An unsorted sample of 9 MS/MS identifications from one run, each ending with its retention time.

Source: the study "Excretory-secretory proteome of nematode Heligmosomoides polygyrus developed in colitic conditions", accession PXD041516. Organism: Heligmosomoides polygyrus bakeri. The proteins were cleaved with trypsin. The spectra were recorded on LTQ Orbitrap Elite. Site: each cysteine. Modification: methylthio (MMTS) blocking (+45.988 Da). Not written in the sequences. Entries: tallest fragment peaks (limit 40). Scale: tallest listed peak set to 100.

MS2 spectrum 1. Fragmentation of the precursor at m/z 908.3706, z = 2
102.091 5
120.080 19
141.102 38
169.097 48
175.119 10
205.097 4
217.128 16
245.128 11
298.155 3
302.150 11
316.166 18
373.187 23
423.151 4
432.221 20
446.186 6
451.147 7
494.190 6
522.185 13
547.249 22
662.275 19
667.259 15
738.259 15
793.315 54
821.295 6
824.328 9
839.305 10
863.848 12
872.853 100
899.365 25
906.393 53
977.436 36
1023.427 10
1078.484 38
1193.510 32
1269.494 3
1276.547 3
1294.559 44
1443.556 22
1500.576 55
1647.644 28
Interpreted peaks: {"y1 +R": 175.12, "y3 +QE": 432.22, "y4 +D": 547.25, "y5 +D": 662.28, "y6 +M": 793.32, "y7 +I": 906.39, "y8 +A": 977.44, "y9 +T": 1078.48, "y10 +D": 1193.51, "y11 +T": 1294.56, "y12 +C": 1443.56, "y13 +G": 1500.58, "y14 +F": 1647.64, "y14²⁺": 824.33, "y15²⁺ +P": 872.85, "b2 +AP": 169.10, "b3 +F": 316.17, "b4 +G": 373.19, "b5 +C": 522.19, "b7 +TD": 738.26, "b8 +T": 839.31, "b10 +AI": 1023.43, "b12 +MD": 1269.49, "y11-H2O": 1276.55, "y15-H2O²⁺": 863.85, "b3-H2O": 298.16, "b8-H2O": 821.30, "a2": 141.10, "a5": 494.19, "p-H2O²⁺": 899.37, "internal FG": 205.10, "internal PF": 245.13, "internal PFG": 302.15, "internal PFGC": 451.15, "immonium F": 120.08}
Suggested sequence: APFGCTDTAIMDDQER [high, 99%]
RT: 101.8 min

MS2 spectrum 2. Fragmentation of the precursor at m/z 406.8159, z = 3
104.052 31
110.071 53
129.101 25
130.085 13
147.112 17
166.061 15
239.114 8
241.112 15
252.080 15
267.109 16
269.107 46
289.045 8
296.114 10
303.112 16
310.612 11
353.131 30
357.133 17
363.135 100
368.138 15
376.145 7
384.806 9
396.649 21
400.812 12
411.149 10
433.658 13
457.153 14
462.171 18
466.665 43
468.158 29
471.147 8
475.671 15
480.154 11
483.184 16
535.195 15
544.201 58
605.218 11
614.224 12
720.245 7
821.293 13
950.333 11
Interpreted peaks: {"y1 +K": 147.11, "y3 +GC": 353.13, "y4 +D": 468.16, "y5 +H": 605.22, "y5²⁺": 303.11, "y6 +D": 720.25, "y7 +T": 821.29, "y7²⁺": 411.15, "y8 +E": 950.33, "y8²⁺": 475.67, "y9²⁺ +H": 544.20, "y9³⁺": 363.14, "b2 +MH": 269.11, "b5 +ETD": 614.22, "b6²⁺ +H": 376.15, "b7²⁺ +D": 433.66, "b8²⁺ +G": 462.17, "y1-H2O": 129.10, "y1-NH3": 130.09, "y8-H2O²⁺": 466.67, "y9-H2O²⁺": 535.20, "a2": 241.11, "p-H2O³⁺": 400.81, "internal HE-CO": 239.11, "internal HE": 267.11, "internal HETD": 483.18, "immonium M": 104.05, "immonium H": 110.07}
Suggested sequence: MHETDHDGCK [high, 99%]
RT: 26.4 min

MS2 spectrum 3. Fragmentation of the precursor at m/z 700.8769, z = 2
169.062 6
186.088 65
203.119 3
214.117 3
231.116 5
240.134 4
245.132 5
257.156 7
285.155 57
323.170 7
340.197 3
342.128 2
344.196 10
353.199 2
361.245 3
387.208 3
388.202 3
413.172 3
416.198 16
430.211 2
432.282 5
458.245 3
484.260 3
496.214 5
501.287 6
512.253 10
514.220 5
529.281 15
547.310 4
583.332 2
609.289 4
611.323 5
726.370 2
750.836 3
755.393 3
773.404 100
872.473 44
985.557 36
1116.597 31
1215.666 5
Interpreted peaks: {"y3 +TIK": 361.25, "y4 +A": 432.28, "y5 +D": 547.31, "y7 +PE": 773.40, "y7²⁺": 387.21, "y8 +V": 872.47, "y9 +L": 985.56, "y10 +M": 1116.60, "y11 +V": 1215.67, "b2 +AN": 186.09, "b3 +V": 285.16, "b4 +M": 416.20, "b5 +L": 529.28, "y7-H2O": 755.39, "b2-NH3": 169.06, "b5-NH3": 512.25, "b6-NH3": 611.32, "a4": 388.20, "a5": 501.29, "internal NV": 214.12, "internal VM": 231.12, "internal ML": 245.13, "internal PED": 342.13, "internal NVML": 458.25}
Suggested sequence: ANVMLVPEDATIK [high, 99%]
RT: 92.6 min

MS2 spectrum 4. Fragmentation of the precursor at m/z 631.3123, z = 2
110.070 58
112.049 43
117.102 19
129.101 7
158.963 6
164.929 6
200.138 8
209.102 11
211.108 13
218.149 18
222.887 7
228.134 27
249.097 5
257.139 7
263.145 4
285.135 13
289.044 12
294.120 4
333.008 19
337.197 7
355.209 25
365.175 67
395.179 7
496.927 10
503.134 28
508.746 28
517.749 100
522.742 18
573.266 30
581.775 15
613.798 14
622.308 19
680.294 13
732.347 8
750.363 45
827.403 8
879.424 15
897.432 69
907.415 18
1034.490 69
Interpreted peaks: {"y2 +AK": 218.15, "y3 +H": 355.21, "y7": 750.36, "y8 +F": 897.43, "y9 +H": 1034.49, "y9²⁺": 517.75, "y10²⁺ +Q": 581.78, "b2 +VQ": 228.13, "b8": 907.42, "b9²⁺ +H": 522.74, "y1-H2O": 129.10, "y7-H2O": 732.35, "y8-H2O": 879.42, "y9-H2O²⁺": 508.75, "y10-NH3²⁺": 573.27, "b2-NH3": 211.11, "a2": 200.14, "a3": 337.20, "p-H2O²⁺": 622.31, "internal HA": 209.10, "internal HF-CO": 257.14, "internal HF": 285.14, "immonium H": 110.07}
Suggested sequence: VQHFSNGHHAK [high, 99%]
RT: 24.3 min

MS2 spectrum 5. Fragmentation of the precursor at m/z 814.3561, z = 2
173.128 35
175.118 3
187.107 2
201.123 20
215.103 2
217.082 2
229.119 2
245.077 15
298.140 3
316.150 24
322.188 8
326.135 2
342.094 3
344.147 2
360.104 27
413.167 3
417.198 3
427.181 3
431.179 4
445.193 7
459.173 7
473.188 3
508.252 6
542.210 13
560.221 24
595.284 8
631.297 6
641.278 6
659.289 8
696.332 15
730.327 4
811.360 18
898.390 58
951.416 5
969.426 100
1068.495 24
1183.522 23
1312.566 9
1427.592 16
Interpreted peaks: {"y1 +R": 175.12, "y2 +F": 322.19, "y4 +GE": 508.25, "y5 +S": 595.28, "y6 +T": 696.33, "y7 +D": 811.36, "y8 +S": 898.39, "y9 +A": 969.43, "y10 +V": 1068.50, "y11 +D": 1183.52, "y12 +E": 1312.57, "y13 +D": 1427.59, "b2 +SL": 201.12, "b3 +D": 316.15, "b4 +E": 445.19, "b5 +D": 560.22, "b6 +V": 659.29, "b7 +A": 730.33, "y9-H2O": 951.42, "b3-H2O": 298.14, "b4-H2O": 427.18, "b5-H2O": 542.21, "b6-H2O": 641.28, "a2": 173.13, "a4": 417.20, "a6": 631.30, "internal DV-CO": 187.11, "internal DV": 215.10, "internal DT": 217.08, "internal LD": 229.12, "internal DE": 245.08, "internal EDV-H2O": 326.14, "internal DED-H2O": 342.09, "internal EDV": 344.15, "internal DED": 360.10, "internal DEDV": 459.17, "internal LDED": 473.19}
Suggested sequence: SLDEDVASDTSGEFR [high, 99%]
RT: 78.7 min

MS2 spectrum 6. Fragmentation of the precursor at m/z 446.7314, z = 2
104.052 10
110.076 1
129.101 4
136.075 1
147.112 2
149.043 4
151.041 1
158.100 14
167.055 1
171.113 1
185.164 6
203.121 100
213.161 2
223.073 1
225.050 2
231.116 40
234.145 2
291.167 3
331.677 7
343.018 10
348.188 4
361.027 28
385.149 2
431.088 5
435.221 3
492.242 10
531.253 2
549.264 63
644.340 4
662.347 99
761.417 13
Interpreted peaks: {"y1 +K": 147.11, "y2 +S": 234.15, "y3 +G": 291.17, "y4 +G": 348.19, "y5 +S": 435.22, "y6 +G": 492.24, "y7 +G": 549.26, "y8 +I": 662.35, "y8²⁺": 331.68, "y9 +V": 761.42, "b2 +MV": 231.12, "y1-H2O": 129.10, "y7-H2O": 531.25, "y8-H2O": 644.34, "a2": 203.12, "internal IG": 171.11, "internal VI-CO": 185.16, "internal VI": 213.16, "immonium M": 104.05}
Suggested sequence: MVIGGSGGSK [high, 99%]
RT: 35.1 min

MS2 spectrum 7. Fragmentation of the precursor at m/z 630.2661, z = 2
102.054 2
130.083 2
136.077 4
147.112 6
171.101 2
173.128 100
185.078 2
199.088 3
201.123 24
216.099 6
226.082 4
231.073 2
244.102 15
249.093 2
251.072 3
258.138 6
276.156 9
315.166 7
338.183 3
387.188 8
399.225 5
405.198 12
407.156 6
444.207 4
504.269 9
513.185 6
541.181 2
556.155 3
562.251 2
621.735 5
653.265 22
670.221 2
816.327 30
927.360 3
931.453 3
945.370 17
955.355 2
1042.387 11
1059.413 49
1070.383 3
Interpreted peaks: {"y1 +K": 147.11, "y2 +E": 276.16, "y3 +E": 405.20, "y4 +V": 504.27, "y5 +C": 653.27, "y6 +Y": 816.33, "y7 +E": 945.37, "y8 +N": 1059.41, "b2 +SL": 201.12, "b3 +N": 315.17, "b4 +E": 444.21, "y3-H2O": 387.19, "y7-H2O": 927.36, "y8-NH3": 1042.39, "a2": 173.13, "internal NEY": 407.16, "internal EYCV": 541.18, "internal NEYC": 556.16, "immonium E": 102.05, "immonium Y": 136.08}
Suggested sequence: SLNEYCVEEK [high, 99%]
RT: 79.7 min

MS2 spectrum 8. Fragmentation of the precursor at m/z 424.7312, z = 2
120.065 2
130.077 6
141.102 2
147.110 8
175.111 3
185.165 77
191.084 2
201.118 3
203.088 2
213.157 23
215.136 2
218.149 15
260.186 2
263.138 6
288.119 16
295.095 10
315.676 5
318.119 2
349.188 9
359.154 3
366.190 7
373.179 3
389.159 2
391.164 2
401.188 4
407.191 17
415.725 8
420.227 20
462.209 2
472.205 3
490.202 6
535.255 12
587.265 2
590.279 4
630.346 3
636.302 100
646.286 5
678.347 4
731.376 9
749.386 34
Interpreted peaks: {"y1 +K": 147.11, "y2 +A": 218.15, "y3 +M": 349.19, "y4 +A": 420.23, "y5 +D": 535.26, "y6 +T": 636.30, "y7 +L": 749.39, "b2 +VL": 213.16, "y7-H2O": 731.38, "y7-H2O²⁺": 366.19, "a2": 185.17, "p-H2O²⁺": 415.73, "internal LT": 215.14, "internal TDA": 288.12}
Suggested sequence: VLTDAMAK [high, 99%]
RT: 44.6 min

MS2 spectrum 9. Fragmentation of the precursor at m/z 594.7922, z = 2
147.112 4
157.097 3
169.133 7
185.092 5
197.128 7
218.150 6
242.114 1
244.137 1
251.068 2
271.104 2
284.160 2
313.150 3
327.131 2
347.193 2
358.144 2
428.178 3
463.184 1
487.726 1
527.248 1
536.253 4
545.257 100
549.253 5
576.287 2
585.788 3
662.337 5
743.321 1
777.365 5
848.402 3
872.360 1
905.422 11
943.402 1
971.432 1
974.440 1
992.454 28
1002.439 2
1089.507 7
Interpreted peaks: {"y1 +K": 147.11, "y2 +A": 218.15, "y3 +E": 347.19, "y5 +SD": 549.25, "y6 +I": 662.34, "y7 +D": 777.37, "y8 +A": 848.40, "y9 +G": 905.42, "y10 +S": 992.45, "y11 +P": 1089.51, "y11²⁺": 545.26, "b2 +VP": 197.13, "b3 +S": 284.16, "b6 +GAD": 527.25, "b10": 971.43, "y10-H2O": 974.44, "y10-H2O²⁺": 487.73, "y11-H2O²⁺": 536.25, "a2": 169.13, "p-H2O²⁺": 585.79, "internal PS-CO": 157.10, "internal PS": 185.09, "internal PSG": 242.11, "internal PSGA": 313.15, "internal PSGAD": 428.18}
Suggested sequence: VPSGADISDEAK [high, 99%]
RT: 44.0 min